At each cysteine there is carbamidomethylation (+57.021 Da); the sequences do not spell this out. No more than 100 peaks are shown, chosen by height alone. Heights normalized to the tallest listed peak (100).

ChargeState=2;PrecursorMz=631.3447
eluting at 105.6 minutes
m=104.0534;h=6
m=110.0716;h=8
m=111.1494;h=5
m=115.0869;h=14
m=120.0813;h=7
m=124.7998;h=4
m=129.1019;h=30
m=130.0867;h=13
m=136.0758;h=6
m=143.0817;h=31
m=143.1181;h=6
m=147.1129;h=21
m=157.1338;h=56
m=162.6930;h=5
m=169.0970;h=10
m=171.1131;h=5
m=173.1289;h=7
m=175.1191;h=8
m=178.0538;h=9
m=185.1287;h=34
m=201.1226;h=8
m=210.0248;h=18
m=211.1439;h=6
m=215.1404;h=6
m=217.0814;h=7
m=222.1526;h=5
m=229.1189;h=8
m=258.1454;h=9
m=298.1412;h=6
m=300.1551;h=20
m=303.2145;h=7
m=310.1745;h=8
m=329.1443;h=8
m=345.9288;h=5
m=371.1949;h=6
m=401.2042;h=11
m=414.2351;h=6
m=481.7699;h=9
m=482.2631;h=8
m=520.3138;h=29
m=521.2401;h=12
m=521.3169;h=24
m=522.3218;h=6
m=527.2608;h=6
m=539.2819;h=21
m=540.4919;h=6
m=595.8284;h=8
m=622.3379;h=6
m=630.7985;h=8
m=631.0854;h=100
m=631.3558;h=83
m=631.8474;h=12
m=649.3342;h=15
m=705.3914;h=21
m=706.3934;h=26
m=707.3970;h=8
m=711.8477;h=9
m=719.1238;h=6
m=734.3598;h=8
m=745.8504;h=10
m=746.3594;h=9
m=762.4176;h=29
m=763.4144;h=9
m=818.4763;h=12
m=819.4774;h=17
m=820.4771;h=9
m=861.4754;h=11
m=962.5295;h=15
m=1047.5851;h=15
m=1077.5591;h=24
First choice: ALDTVIKNMEK, probability 0.99
Precursor error: +0.1 ppm
Share of listed intensity explained: 39%
Backbone bonds with an ion: 8 of 10
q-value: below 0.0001
Neutral mass: 1260.675 Da
Stretches of unproven order: N8-E10
Ions assigned:
- a2+, 157.13
- b2+, 185.13
- y1-H2O+, 129.10
- y6+, 762.42
- y9+, 1077.56
- y9++, 539.28
- y1+, 147.11
- b3+, 300.16
- y8+, 962.53
- y5+, 649.33
- y1-NH3+, 130.09
- y4+, 521.24
- y7+, 861.48
- b4+, 401.20
- y2-H2O+, 258.15
- y6+ isotope, 763.41
- y8++, 481.77
- internal TV, 201.12
- y10++, 595.83
- b5-H2O+, 482.26
- internal LD, 229.12
- internal TV-CO, 173.13
- internal DT, 217.08
- immonium M, 104.05
- p-H2O++, 622.34
Apparently also in the isolation window: AAADLLGQPLYK/2 at m/z 630.35, with b2+ 143.08, y2+ 310.17, b4+ 329.14, y4+ 520.31, y6+ 705.39, y7+ 818.48

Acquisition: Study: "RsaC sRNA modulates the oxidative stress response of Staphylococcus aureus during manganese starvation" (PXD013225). Taxon: Staphylococcus aureus. The sample: material: cytoplasmic proteins; method: label-free nanoLC-MS/MS. Protease: trypsin.